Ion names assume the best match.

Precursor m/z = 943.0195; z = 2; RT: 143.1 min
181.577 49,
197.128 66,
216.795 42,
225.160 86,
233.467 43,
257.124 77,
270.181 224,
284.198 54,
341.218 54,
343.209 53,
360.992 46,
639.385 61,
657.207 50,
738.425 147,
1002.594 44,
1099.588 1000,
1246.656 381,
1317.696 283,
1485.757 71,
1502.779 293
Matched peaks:
y_10: 1099.588
y_11: 1246.656
y_14: 1502.779
y_12: 1317.696
b_3: 270.181
y_7: 738.425
GQA internal: 257.124
y_14-NH3: 1485.757
b_7: 639.385
AVIG internal: 341.218
AVI internal: 284.198
y_3: 343.209
Likeliest peptide: VAVIGQAFPYTPIANPAR - 0.90
Modifications: none; Calculated mass: 1884.0258 Da; Precursor error: -0.7 ppm; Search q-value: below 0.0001; From protein: Sulfur oxidation protein SoxB (soxB, Q8KDM5); Residues: 268-285; Protein's organism: Chlorobaculum tepidum; Neutral mass: 1884.024 Da; Order not fixed by the main ion series: V1-V3, G5-Q6, P9-T11, P12-N15, P16-R18

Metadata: This one is from Chlorobaculum tepidum TLS. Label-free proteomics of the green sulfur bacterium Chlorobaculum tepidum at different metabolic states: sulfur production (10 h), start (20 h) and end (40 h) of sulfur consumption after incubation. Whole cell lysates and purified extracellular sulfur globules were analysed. The sample: material: whole cell lysate; time: 20 hours post incubation. The digestion used trypsin. Tandem mass spectra were obtained by HCD.